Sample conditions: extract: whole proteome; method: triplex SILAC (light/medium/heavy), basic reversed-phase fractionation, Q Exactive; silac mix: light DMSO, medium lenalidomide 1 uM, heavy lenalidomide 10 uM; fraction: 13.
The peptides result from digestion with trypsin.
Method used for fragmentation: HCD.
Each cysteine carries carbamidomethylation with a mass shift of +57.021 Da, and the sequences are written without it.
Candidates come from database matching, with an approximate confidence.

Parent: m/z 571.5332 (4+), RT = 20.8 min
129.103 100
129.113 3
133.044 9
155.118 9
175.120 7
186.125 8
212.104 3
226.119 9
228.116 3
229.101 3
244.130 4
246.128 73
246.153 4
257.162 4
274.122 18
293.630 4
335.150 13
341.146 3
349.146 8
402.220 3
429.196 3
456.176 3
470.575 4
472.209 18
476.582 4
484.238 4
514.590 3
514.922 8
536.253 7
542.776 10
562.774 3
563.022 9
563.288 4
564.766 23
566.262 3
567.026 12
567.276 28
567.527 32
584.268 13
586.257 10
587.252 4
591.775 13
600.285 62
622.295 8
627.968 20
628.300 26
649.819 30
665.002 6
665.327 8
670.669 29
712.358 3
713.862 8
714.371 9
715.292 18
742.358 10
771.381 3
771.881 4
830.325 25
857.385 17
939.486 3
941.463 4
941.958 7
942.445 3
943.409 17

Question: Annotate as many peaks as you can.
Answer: 129.11 (immonium R); 133.04 (a1); 175.12 (y1); 186.13 (internal-GK); 212.10 (internal-PN); 244.13 (internal-DK); 246.13 (a2); 257.16 (internal-AGK); 274.12 (b2); 293.63 (y4^2+); 335.15 (y2); 341.15 (internal-PNE); 349.15 (y5-H2O^2+); 402.22 (b3); 429.20 (b7^2+); 456.18 (internal-PNED); 472.21 (y3); 484.24 (b8-H2O^2+); 514.59 (y13^3+); 536.25 (y8^2+); 542.78 (b9^2+); 564.77 (y9^2+); 567.03 (prec-H2O^4+); 567.28 (prec-NH3^4+); 567.53 (prec-NH3^4+ isotope); 584.27 (internal-PNEDK); 586.26 (y4); 591.78 (y10-NH3^2+); 600.29 (y10^2+); 627.97 (y16^3+); 628.30 (y16^3+ isotope); 649.82 (y11^2+); 670.67 (y17^3+); 713.86 (y12^2+); 715.29 (y5); 742.36 (b6); 771.38 (y13^2+); 771.88 (y13^2+ isotope); 830.33 (y6); 857.39 (b7); 943.41 (y7)

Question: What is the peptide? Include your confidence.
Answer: CIKPNEDKVAGKLDENHCR
Conf.: near certain

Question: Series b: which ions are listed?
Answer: b2, b3, b6, b7 and b9.

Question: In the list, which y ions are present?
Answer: y1, y2, y3, y4, y5, y6, y7, y8, y9, y10, y11, y12, y13, y16 and y17.

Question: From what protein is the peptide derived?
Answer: Unconventional myosin-Ig (MYO1G, B0I1T2), residues 601 to 619.